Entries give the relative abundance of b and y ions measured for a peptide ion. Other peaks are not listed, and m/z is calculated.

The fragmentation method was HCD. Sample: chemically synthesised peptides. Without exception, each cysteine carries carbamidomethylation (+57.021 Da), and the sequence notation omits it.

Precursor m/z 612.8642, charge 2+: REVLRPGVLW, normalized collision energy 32
	205.097, 82 (y1+)
	286.151, 24 (b2+)
	318.181, 76 (y2+)
	327.706, 12 (b5++)
	404.743, 12 (b7++)
	454.277, 35 (b8++)
	498.303, 18 (b4+)
	510.819, 100 (b9++)
	571.324, 59 (y5+)
	654.405, 35 (b5+)
	727.425, 12 (y6+)
	840.509, 29 (y7+)
	939.577, 59 (y8+)
	1068.620, 76 (y9+)

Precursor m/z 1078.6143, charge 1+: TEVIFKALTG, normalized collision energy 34
	231.098, 32 (b2+)
	330.166, 85 (b3+)
	443.250, 54 (b4+)
	489.303, 24 (y5+)
	590.318, 23 (b5+)
	636.372, 16 (y6+)
	718.413, 10 (b6+)
	789.451, 100 (b7+)
	902.535, 43 (b8+)
	1003.582, 16 (b9+)

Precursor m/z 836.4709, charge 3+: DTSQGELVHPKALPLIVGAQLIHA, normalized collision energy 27
	217.082, 37 (b2+)
	227.114, 79 (y2+)
	340.198, 16 (y3+)
	404.737, 5 (y8++)
	432.173, 11 (b4+)
	453.282, 11 (y4+)
	489.194, 11 (b5+)
	566.348, 63 (y11++)
	581.341, 11 (y5+)
	618.237, 11 (b6+)
	632.320, 16 (b12++)
	652.378, 16 (y6+)
	688.862, 53 (b13++)
	709.399, 100 (y7+)
	731.321, 16 (b7+)
	737.388, 11 (b14++)
	770.982, 47 (y15++)
	793.930, 26 (b15++)
	808.468, 89 (y8+)
	839.512, 47 (y16++)
	850.473, 47 (b16++)
	889.046, 21 (y17++)
	900.007, 37 (b17++)
	921.552, 37 (y9+)
	928.517, 5 (b18++)
	945.588, 37 (y18++)
	967.448, 26 (b9+)
	1010.109, 16 (y19++)
	1028.065, 11 (b20++)
	1034.636, 11 (y10+)
	1038.620, 84 (y20++)
	1084.607, 16 (b21++)
	1102.649, 16 (y21++)
	1131.688, 53 (y11+)
	1141.149, 11 (b22++)
	1146.165, 32 (y22++)
	1376.717, 16 (b13+)

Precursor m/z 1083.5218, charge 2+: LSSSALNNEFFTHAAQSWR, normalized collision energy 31
	175.119, 35 (y1+)
	201.123, 14 (b2+)
	288.155, 3 (b3+)
	361.198, 22 (y2+)
	375.187, 4 (b4+)
	446.225, 41 (b5+)
	448.230, 55 (y3+)
	552.273, 4 (y9++)
	559.309, 8 (b6+)
	576.289, 40 (y4+)
	625.807, 7 (y10++)
	647.326, 81 (y5+)
	673.352, 7 (b7+)
	690.328, 4 (y11++)
	718.363, 100 (y6+)
	747.350, 8 (y12++)
	795.881, 7 (b15++)
	804.371, 25 (y13++)
	855.422, 95 (y7+)
	860.913, 22 (y14++)
	896.432, 14 (y15++)
	916.437, 9 (b9+)
	939.948, 11 (y16++)
	956.470, 98 (y8+)
	983.464, 18 (y17++)
	1026.980, 11 (y18++)
	1063.505, 3 (b10+)
	1103.538, 91 (y9+)
	1210.574, 2 (b11+)
	1250.607, 88 (y10+)
	1379.649, 42 (y11+)
	1448.680, 8 (b13+)
	1493.692, 44 (y12+)
	1519.718, 10 (b14+)
	1607.735, 69 (y13+)
	1718.813, 4 (b16+)
	1720.819, 22 (y14+)
	1791.856, 5 (y15+)
	1965.920, 2 (y17+)

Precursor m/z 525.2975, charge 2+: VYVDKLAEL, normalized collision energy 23
	132.102, 10 (y1+)
	261.145, 3 (y2+)
	263.139, 54 (b2+)
	362.207, 5 (b3+)
	394.232, 2 (y7++)
	459.750, 5 (b8++)
	475.763, 7 (y8++)
	477.234, 1 (b4+)
	573.361, 3 (y5+)
	688.388, 24 (y6+)
	718.413, 2 (b6+)
	787.456, 100 (y7+)
	789.451, 8 (b7+)
	918.493, 12 (b8+)
	950.519, 18 (y8+)

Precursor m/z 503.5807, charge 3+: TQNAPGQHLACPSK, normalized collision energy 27
	147.113, 2 (y1+)
	230.114, 33 (b2+)
	331.198, 8 (y3+)
	344.156, 5 (b3+)
	406.708, 3 (y7++)
	415.194, 4 (b4+)
	491.228, 4 (y4+)
	499.248, 6 (y9++)
	547.774, 100 (y10++)
	562.265, 7 (y5+)
	583.293, 26 (y11++)
	640.314, 66 (y12++)
	675.349, 6 (y6+)
	704.344, 2 (y13++)
	812.408, 5 (y7+)
	997.488, 2 (y9+)
	1094.541, 8 (y10+)

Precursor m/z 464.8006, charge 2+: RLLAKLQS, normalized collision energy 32
	106.050, 5 (y1+)
	234.108, 22 (y2+)
	270.192, 4 (b2+)
	348.250, 27 (b6++)
	383.277, 13 (b3+)
	412.279, 20 (b7++)
	454.314, 88 (b4+)
	475.287, 3 (y4+)
	582.409, 100 (b5+)
	695.493, 52 (b6+)

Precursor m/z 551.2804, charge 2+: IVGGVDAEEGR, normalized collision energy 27
	213.160, 26 (b2+)
	232.140, 2 (y2+)
	270.181, 3 (b3+)
	327.203, 4 (b4+)
	361.183, 2 (y3+)
	426.271, 2 (b5+)
	445.204, 2 (y9++)
	490.226, 3 (y4+)
	494.738, 7 (y10++)
	561.263, 6 (y5+)
	676.290, 18 (y6+)
	775.358, 4 (y7+)
	832.380, 6 (y8+)
	889.401, 100 (y9+)
	988.469, 9 (y10+)

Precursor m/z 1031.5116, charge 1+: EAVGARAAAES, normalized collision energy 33
	201.087, 15 (b2+)
	235.092, 1 (y2+)
	300.155, 7 (b3+)
	306.130, 1 (y3+)
	357.177, 7 (b4+)
	428.214, 10 (b5+)
	448.204, 3 (y5+)
	584.315, 51 (b6+)
	604.305, 10 (y6+)
	655.352, 13 (b7+)
	675.342, 5 (y7+)
	726.389, 9 (b8+)
	732.363, 11 (y8+)
	797.426, 16 (b9+)
	831.432, 6 (y9+)
	902.469, 68 (y10+)
	926.469, 100 (b10+)